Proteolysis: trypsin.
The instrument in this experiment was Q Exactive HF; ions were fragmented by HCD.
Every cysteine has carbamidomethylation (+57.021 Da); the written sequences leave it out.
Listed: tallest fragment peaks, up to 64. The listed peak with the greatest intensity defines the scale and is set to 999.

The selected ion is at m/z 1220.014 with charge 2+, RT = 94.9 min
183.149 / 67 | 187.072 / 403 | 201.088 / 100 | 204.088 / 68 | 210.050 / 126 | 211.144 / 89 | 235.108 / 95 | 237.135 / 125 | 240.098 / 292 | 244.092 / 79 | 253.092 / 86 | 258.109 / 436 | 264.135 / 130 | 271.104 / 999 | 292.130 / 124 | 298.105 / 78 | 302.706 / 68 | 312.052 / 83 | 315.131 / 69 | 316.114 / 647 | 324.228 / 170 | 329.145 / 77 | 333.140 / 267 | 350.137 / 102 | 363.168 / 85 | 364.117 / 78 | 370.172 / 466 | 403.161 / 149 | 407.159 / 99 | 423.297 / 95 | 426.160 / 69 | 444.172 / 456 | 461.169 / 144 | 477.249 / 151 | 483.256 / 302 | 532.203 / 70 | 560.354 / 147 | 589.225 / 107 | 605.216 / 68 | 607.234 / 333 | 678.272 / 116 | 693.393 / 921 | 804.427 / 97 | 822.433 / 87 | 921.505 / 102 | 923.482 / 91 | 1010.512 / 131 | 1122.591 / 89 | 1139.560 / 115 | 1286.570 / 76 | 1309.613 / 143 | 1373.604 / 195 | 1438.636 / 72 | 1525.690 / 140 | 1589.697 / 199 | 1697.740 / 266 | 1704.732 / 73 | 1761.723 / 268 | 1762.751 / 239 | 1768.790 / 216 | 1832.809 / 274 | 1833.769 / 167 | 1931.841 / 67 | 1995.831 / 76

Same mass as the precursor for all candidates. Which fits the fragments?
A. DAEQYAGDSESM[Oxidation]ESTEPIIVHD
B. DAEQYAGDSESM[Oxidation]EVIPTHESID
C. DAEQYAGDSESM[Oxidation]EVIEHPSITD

Choice A, DAEQYAGDSESM[Oxidation]ESTEPIIVHD.

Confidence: 99%
Annotated peaks:
  183.149 internal-PI-CO
  187.072 b(2)
  201.088 internal-AE
  211.144 internal-PI
  235.108 internal-YA
  237.135 internal-VH
  240.098 internal-EQ-H2O
  244.092 internal-AGD
  253.092 y(2)-H2O
  258.109 internal-EQ
  264.135 internal-QY-CO
  271.104 y(2)
  292.130 internal-QY
  298.105 b(3)-H2O
  316.114 b(3)
  324.228 internal-PII
  329.145 internal-AEQ
  363.168 internal-QYA
  364.117 internal-ESM[Oxidation]
  370.172 y(3)
  407.159 internal-YAGD
  423.297 internal-PIIV
  426.160 b(4)-H2O
  444.172 b(4)
  483.256 y(4)
  560.354 internal-PIIVH
  589.225 b(5)-H2O
  607.234 b(5)
  678.272 b(6)
  693.393 y(6)
  804.427 y(7)-H2O
  822.433 y(7)
  923.482 y(8)
  1010.512 y(9)
  1139.560 y(10)
  1525.690 y(14)-CH4SO
  1589.697 y(14)
  1697.740 y(16)-CH4SO
  1704.732 y(15)
  1768.790 y(17)-CH4SO
  1931.841 y(18)-CH4SO
  1995.831 y(18)